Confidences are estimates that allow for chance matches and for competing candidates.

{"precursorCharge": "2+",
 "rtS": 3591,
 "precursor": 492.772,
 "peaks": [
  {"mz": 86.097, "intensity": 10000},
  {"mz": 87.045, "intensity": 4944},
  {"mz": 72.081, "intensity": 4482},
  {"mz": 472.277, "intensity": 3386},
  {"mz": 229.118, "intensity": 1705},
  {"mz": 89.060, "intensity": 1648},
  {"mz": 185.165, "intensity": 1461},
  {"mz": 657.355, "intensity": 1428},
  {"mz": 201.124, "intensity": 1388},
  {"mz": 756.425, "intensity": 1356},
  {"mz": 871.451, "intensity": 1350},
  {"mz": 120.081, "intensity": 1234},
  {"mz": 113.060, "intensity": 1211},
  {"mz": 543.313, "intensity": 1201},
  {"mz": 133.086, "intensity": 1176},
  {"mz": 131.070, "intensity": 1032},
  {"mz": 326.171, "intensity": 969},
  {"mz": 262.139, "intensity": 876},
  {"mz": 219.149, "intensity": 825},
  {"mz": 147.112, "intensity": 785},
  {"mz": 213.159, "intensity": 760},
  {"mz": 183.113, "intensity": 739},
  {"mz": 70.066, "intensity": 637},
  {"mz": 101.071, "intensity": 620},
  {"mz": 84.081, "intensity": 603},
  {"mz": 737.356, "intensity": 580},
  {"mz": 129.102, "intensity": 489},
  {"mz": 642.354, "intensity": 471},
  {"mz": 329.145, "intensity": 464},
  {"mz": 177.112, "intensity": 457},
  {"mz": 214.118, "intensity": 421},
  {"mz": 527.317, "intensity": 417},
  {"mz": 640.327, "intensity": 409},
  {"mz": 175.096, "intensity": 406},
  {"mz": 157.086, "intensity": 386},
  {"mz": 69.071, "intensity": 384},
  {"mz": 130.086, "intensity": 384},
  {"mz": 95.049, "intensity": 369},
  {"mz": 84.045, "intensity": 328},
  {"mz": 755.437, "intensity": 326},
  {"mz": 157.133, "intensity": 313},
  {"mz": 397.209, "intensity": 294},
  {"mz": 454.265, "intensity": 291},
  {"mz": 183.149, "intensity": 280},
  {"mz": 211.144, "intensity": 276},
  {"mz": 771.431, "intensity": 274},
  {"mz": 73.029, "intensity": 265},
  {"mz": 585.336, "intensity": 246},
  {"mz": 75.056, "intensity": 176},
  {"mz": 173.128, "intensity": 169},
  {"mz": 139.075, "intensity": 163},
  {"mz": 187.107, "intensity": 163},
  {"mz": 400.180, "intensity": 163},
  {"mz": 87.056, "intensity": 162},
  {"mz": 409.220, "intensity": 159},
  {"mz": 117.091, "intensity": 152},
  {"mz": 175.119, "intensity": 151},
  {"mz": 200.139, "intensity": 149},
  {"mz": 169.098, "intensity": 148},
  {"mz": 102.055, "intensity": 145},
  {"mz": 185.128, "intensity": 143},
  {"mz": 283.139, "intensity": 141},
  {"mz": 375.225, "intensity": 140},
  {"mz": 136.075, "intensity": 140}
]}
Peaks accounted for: 70.066 [Imm-P], 72.081 [Imm-V], 84.081 [Imm-K-NH3], 86.097 [Imm-L/I], 87.056 [Imm-N], 129.102 [y1-H2O], 130.086 [y1-NH3], 147.112 [y1], 169.098 [AP internal], 183.149 [PL-CO internal], 201.124 [a2], 211.144 [PL internal], 214.118 [VN internal], 229.118 [b2], 262.139 [y2], 283.139 [NAP internal], 326.171 [PLD internal], 329.145 [DVN internal], 375.225 [y3], 397.209 [APLD internal], 400.180 [DVNA internal], 454.265 [y4-H2O], 472.277 [y4], 543.313 [y5], 640.327 [y6-NH3], 657.355 [y6], 756.425 [y7], 871.451 [y8]
Possible identities:
1) IDVNAPLDK (0.99)
Modifications: none
Calculated mass: 983.5288 Da
Matched intensity: 60%
Bond coverage: 8 of 8
Measured neutral mass: 983.529 Da
Order not fixed by the main ion series: none

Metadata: This one is from Chlamydomonas reinhardtii. Sample details: material: soluble secretome of mating gametes; extract: SDS-PAGE gel slice, tryptic digest. Digestion was done with trypsin. The instrument in this experiment was Orbitrap Fusion.